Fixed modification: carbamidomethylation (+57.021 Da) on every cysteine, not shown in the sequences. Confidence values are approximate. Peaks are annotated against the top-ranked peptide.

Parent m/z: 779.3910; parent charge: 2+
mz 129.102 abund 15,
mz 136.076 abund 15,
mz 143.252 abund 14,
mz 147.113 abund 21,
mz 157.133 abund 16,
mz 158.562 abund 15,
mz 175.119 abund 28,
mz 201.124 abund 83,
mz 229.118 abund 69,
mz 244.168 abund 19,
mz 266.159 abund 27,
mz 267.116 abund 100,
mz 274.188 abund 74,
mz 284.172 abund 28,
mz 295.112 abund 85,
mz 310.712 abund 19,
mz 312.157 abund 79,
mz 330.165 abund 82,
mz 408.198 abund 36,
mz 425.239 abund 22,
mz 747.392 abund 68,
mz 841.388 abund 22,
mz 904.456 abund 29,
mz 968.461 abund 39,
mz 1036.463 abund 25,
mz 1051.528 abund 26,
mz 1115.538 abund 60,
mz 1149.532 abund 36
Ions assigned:
y1 +K	147.113
y2 +H	284.172
y8	968.461
y9 +F	1115.538
b2 +DI	229.118
b3 +T	330.165
y1-H2O	129.102
y2-H2O	266.159
y9-CH4SO	1051.528
b3-H2O	312.157
b4-H2O	425.239
a2	201.124
parent-CH4SO^2	747.392
Suggested sequence: DITLFHAM[+15.9949]DTLHK
Conf.: 0.99
Mods: oxidation on M8
Formula: C69H108N18O21S
Precursor error: +1.1 ppm
Intensity explained: 54%
Backbone bonds with an ion: 6 of 12
Measured neutral mass: 1556.767 Da
Residues the ladder does not order: D1-I2, H6-L11

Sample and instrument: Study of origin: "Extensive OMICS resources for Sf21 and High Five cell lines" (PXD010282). Species in the dataset: Spodoptera frugiperda and Trichoplusia ni. Conditions of this sample: strain: High Five; material: cells; extract: tryptic peptides, high pH reversed-phase prefractionated; method: MaxQuant Andromeda peak list, HCD FTMS. Proteolysis: trypsin. Fragments with a clear isotope pattern were recalculated as singly charged ions.